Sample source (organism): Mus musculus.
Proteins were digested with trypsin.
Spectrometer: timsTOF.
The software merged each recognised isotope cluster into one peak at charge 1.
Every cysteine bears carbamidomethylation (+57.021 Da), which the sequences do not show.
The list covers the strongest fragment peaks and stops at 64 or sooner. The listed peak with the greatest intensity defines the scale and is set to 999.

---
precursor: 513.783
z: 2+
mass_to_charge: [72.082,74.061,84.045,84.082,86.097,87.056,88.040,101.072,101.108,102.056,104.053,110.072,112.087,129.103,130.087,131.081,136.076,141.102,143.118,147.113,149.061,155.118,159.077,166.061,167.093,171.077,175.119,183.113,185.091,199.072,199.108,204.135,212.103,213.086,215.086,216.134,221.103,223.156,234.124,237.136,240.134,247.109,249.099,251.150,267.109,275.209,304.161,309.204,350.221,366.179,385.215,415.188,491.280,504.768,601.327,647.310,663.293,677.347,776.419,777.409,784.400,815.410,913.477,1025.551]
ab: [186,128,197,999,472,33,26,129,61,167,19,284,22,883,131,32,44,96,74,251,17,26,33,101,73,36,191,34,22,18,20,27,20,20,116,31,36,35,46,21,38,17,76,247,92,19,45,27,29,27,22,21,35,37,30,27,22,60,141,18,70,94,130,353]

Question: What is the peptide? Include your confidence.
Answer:
1) LHVGEESKK: confident, 99%

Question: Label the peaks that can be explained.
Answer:
y1	147.11
y2	275.21
y4	491.28
y6	677.35
y7	776.42
y8	913.48
b2	251.15
b3	350.22
y1-H2O	129.10
y1-NH3	130.09
y4-H2O(2+)	237.14
b6-H2O	647.31
a2	223.16
immonium V	72.08
immonium E-H2O	84.05
immonium K-NH3	84.08
immonium L/I	86.10
immonium K	101.11
immonium E	102.06
immonium H	110.07

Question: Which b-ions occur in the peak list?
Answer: b2 and b3.

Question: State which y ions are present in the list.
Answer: y1, y2, y4, y6, y7 and y8.

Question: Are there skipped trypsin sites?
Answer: It contains 1, located after K8.